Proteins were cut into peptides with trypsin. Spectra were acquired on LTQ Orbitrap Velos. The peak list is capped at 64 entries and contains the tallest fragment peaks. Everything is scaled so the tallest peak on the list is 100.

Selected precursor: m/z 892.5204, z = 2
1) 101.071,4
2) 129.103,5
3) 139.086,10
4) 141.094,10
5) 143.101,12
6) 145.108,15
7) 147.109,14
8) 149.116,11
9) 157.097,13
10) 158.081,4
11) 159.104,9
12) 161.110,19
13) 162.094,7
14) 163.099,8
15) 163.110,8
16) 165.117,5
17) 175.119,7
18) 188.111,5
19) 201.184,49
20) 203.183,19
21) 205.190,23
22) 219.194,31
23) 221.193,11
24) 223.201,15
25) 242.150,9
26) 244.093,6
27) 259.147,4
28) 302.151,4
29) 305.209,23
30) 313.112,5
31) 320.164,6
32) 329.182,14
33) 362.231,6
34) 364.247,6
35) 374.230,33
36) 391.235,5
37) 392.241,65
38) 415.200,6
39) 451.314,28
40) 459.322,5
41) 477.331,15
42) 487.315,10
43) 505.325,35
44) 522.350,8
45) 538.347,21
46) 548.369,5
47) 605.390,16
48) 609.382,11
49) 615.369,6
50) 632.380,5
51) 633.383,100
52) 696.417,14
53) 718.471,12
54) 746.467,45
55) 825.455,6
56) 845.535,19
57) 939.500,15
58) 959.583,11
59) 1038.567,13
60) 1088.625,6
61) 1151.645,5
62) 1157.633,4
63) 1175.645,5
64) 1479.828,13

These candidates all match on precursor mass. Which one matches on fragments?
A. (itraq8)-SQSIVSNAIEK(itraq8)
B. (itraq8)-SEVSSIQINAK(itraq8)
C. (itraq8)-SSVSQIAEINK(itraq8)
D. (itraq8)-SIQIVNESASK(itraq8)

(itraq8)-SIQIVNESASK(itraq8), candidate D. Totals of matched b and y ions: 2 for A, 4 for B, 2 for C and 16 for D.

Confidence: 99%
Peak assignments: 451.31 [y1 +K(itraq8)], 538.35 [y2 +S], 609.38 [y3 +A], 696.42 [y4 +S], 825.46 [y5 +E], 939.50 [y6 +N], 1038.57 [y7 +V], 1151.65 [y8 +I], 392.24 [b1 +(itraq8)-S], 505.33 [b2 +I], 633.38 [b3 +Q], 746.47 [b4 +I], 845.54 [b5 +V], 959.58 [b6 +N], 1088.63 [b7 +E], 1175.65 [b8 +S], 487.32 [b2-H2O], 615.37 [b3-H2O], 1157.63 [b8-H2O], 364.25 [a1], 477.33 [a2], 605.39 [a3], 718.47 [a4], 242.15 [int IQ], 244.09 [int NE], 101.07 [immonium Q], 305.21 [intact tag]